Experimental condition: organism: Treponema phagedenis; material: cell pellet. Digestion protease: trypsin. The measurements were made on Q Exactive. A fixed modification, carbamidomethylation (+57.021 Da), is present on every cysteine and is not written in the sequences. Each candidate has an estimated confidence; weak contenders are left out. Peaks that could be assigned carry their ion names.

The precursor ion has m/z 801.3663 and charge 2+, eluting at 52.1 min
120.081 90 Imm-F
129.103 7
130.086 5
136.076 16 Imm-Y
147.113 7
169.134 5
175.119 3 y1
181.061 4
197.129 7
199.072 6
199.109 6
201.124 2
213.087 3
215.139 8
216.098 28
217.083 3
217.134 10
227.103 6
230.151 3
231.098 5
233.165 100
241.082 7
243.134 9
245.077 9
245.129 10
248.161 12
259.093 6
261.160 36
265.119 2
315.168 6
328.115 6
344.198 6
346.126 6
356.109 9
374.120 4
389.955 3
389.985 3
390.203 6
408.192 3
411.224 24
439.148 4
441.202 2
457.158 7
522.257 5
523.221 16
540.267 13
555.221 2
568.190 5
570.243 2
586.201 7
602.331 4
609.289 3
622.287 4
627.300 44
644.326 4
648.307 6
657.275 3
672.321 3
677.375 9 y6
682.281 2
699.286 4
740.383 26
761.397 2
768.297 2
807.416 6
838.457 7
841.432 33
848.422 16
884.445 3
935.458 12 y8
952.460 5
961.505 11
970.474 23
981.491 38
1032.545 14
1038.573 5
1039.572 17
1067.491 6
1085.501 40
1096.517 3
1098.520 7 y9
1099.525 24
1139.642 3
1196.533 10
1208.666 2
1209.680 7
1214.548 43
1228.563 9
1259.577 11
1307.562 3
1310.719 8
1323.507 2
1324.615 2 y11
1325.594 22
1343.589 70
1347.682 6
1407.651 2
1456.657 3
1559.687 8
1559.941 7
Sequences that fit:
- YNPEYEEANFLGR | 0.90
Calculated monoisotopic mass: 1600.7158 Da; Precursor error: +1.4 ppm; Explained intensity: 12%; Bonds covered: 5 of 12; Neutral mass: 1600.718 Da; Order not fixed by the main ion series: Y1-N2, P3-E4, A8-G12
Apparently also in the isolation window: SQVFSTAADGQTAVSIHVLQGER [z=3] - b2 (216.098), b3 (315.168), y7 (838.457), y9 (1038.573), y11 (1208.666)